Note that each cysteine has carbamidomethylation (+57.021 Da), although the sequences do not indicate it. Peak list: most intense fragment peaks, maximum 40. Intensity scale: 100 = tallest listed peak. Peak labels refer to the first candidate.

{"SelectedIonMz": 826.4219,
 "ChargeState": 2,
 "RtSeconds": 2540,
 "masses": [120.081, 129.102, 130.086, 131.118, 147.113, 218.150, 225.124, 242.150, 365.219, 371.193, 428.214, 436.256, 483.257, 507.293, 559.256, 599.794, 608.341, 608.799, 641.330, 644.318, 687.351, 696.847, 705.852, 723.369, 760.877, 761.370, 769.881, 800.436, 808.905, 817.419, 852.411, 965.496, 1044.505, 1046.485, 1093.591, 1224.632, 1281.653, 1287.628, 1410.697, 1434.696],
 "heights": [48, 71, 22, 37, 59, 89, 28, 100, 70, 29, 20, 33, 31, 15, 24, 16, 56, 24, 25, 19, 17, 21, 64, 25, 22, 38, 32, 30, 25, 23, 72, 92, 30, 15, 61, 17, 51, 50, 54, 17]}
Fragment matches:
y1 +K	147.113
y2 +A	218.150
y3 +F	365.219
y4 +A	436.256
y5 +A	507.293
y6 +T	608.341
y7 +D	723.369
y8 +E	852.411
y9 +I	965.496
y10 +K	1093.591
y11 +M	1224.632
y12 +G	1281.653
y12++	641.330
y13 +E	1410.697
y13++	705.852
y14++ +Q	769.881
b2 +LQ	242.150
b3 +E	371.193
b4 +G	428.214
b5 +M	559.256
b6 +K	687.351
b7 +I	800.436
b9 +ED	1044.505
b11++ +TA	608.799
b12 +A	1287.628
b12++	644.318
b13 +F	1434.696
y1-H2O	129.102
y1-NH3	130.086
y13-H2O++	696.847
y14-H2O++	760.877
y14-NH3++	761.370
b2-NH3	225.124
b11-H2O++	599.794
prec-H2O++	817.419
immonium F	120.081
Proposed peptide: LQEGMKIEDTAAFAK
Estimated probability: 99%
Mods: none
Chemical formula: C72H118N18O24S
Error: +0.3 ppm
Cleavages seen: 14 of 14
Source protein: Chaperone protein HtpG (htpG, A0AA86AMI3)
Residues: 599-613
Measured neutral mass: 1650.829 Da
Residues the ladder does not order: none

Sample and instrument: Species in the dataset: Sulfurospirillum multivorans and Sulfurospirillum cavolei NBRC 109482. Recorded for this sample: material: cells; extract: crude extract, short SDS gel cleanup. The protease used was trypsin. Instrument = Orbitrap Fusion; fragmentation = HCD.